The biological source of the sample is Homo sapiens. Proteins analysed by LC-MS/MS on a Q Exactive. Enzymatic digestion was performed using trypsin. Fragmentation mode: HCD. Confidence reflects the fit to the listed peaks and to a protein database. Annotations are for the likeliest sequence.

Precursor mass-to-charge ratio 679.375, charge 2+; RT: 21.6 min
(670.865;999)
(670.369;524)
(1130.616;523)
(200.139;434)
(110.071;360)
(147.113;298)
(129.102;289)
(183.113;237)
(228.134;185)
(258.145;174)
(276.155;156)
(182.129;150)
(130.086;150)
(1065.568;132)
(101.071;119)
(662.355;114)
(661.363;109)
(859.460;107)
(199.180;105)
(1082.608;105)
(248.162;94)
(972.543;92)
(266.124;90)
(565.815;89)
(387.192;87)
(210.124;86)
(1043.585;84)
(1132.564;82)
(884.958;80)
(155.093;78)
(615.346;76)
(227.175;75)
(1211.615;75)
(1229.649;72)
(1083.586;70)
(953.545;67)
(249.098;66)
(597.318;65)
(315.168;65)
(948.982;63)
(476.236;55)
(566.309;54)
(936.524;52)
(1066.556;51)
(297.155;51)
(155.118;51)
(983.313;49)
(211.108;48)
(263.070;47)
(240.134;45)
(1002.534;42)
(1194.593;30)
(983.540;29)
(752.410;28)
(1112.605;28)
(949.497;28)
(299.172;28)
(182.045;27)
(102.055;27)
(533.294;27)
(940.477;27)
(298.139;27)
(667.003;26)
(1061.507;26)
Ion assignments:
147.113 → y1 +K
276.155 → y2 +E
476.236 → y4 +AE
859.460 → y7 +NRL
972.543 → y8 +I
1043.585 → y9 +A
1130.616 → y10 +S
565.815 → y10++
615.346 → y11++ +V
228.134 → b2 +QV
315.168 → b3 +S
953.545 → b9
1082.608 → b10 +E
1211.615 → b11 +E
129.102 → y1-H2O
130.086 → y1-NH3
258.145 → y2-H2O
387.192 → y3-H2O
1112.605 → y10-H2O
210.124 → b2-H2O
211.108 → b2-NH3
297.155 → b3-H2O
298.139 → b3-NH3
752.410 → b7-NH3
936.524 → b9-NH3
1065.568 → b10-NH3
533.294 → b10-NH3++
1194.593 → b11-NH3
597.318 → b11-H2O++
101.071 → a1
200.139 → a2
670.369 → parent-H2O++
670.865 → parent-NH3++
299.172 → internal AIN
102.055 → Imm-E
Suggested sequence: QVSAINRLAEEK (almost certain, 98%)
Mods: none
Share of listed intensity explained: 70%
Backbone bonds with an ion: 9 of 11
Protein: Urocanate hydratase (UROC1, Q96N76)
Protein positions: 386-397
Protein's organism: Homo sapiens
Precursor neutral mass: 1356.735 Da